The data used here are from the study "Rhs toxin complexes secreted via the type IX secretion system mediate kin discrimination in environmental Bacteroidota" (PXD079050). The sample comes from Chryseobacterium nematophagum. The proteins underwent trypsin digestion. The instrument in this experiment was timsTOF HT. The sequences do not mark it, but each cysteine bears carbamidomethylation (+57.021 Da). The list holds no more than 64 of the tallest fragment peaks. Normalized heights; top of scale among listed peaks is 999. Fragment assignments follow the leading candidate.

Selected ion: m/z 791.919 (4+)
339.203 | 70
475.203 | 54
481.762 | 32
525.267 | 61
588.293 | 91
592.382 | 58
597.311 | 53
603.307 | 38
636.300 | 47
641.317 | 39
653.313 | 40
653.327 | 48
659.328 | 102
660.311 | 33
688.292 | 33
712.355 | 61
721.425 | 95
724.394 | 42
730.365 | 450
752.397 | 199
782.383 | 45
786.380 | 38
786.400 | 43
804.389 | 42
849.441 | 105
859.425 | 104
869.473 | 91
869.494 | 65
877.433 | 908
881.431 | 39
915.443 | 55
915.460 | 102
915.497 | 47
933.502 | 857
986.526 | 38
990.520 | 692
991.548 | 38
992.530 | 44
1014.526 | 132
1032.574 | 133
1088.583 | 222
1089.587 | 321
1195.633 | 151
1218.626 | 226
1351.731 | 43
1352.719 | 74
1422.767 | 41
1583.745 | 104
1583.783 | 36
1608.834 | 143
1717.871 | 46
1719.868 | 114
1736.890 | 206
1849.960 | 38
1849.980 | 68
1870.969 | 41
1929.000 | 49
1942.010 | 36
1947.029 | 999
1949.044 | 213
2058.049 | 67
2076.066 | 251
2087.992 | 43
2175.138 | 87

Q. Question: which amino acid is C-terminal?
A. K (lysine).

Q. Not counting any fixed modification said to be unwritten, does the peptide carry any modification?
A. No, nothing to report.

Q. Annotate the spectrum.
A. 592.38 [y5]; 721.43 [y6]; 933.50 [y8]; 1032.57 [y9]; 1195.63 [y10]; 1351.73 [y12]; 1422.77 [y13]; 1608.83 [y15]; 1736.89 [y16]; 1849.96 [y17]; 1947.03 [y18]; 2076.07 [y19]; 2175.14 [y20]; 475.20 [b4]; 588.29 [b5]; 659.33 [b6]; 730.37 [b7]; 877.43 [b8]; 990.52 [b9]; 1089.59 [b10]; 1218.63 [b11]; 915.50 [y8-H2O]; 1719.87 [y16-NH3]; 1929.00 [y18-H2O]; 2058.05 [y19-H2O]; 641.32 [b6-H2O]; 712.36 [b7-H2O]; 859.43 [b8-H2O]; 849.44 [a8]; 339.20 [PIQ internal]; 525.27 [PIQGE internal]

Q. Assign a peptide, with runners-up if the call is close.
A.
1. EAHHIAAFLVEPIQGEAGVYVPDEGFLKK [confident]

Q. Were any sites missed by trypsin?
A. Uncut after K28; total 1.

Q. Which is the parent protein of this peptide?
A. ornithine aminotransferase (rocD, A0A3M7L6D7), residues 192 to 220.